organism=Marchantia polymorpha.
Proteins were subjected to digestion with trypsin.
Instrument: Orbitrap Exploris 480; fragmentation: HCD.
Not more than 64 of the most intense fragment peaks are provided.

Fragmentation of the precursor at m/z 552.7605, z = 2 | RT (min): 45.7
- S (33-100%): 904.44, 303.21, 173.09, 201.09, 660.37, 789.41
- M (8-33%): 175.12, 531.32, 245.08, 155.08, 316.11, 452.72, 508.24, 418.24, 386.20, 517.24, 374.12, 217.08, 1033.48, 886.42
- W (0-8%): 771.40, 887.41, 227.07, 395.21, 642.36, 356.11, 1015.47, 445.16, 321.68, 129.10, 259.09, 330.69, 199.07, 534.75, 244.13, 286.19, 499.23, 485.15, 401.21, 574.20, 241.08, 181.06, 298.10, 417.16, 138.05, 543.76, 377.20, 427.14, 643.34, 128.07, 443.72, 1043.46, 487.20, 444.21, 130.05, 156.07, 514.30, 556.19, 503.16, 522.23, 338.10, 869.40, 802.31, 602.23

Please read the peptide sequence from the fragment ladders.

At charge 2+, a precursor m/z of 552.7605 gives a neutral mass of 1103.506 Da.

Reading the y ions from the C-terminus, with water plus a proton (19.018) as the start:
y1 175.12: +156.10 = R
y2 303.21: +128.09 = K
y3 418.24: +115.03 = D
y4 531.32: +113.08 = L/I
y5 660.37: +129.05 = E
y6 789.41: +129.04 = E
y7 904.44: +115.03 = D
y8 1033.48: +129.04 = E
Remainder from the last y ion to MH+: 71.03 = A

Here is the b series, read from the N-terminus and starting from a proton (1.007):
b2 201.09: +200.08 = a gap that fits A + E (order open)
b3 316.11: +115.02 = D
b4 445.16: +129.05 = E
b5 574.20: +129.04 = E
b7 802.31: +228.11 = a gap that fits D + L/I, or E + V, or M + P (order open)
Interval from the last b ion to the full peptide (MH+ less H2O): 284.19 = a gap that fits K + R (order open)

The sequence assigned to this spectrum is AEDEELDKR, and its computed mass is 1103.509 Da. The ladders do not distinguish L from I.

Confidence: 0.99
Identified fragments:
175.12: y1
303.21: y2
418.24: y3
531.32: y4
660.37: y5
330.69: y5 2+
789.41: y6
395.21: y6 2+
904.44: y7
452.72: y7 2+
1033.48: y8
517.24: y8 2+
201.09: b2
316.11: b3
445.16: b4
574.20: b5
802.31: b7
286.19: y2-NH3
401.21: y3-NH3
514.30: y4-NH3
642.36: y5-H2O
643.34: y5-NH3
321.68: y5-H2O 2+
771.40: y6-H2O
386.20: y6-H2O 2+
886.42: y7-H2O
887.41: y7-NH3
443.72: y7-H2O 2+
444.21: y7-NH3 2+
1015.47: y8-H2O
508.24: y8-H2O 2+
298.10: b3-H2O
427.14: b4-H2O
556.19: b5-H2O
173.09: a2
417.16: a4
543.76: prec-H2O 2+
217.08: internal ED-CO
227.07: internal ED-H2O
241.08: internal EE-H2O
244.13: internal DK
245.08: internal ED
259.09: internal EE
356.11: internal EDE-H2O
374.12: internal EDE
487.20: internal DEEL
503.16: internal EDEE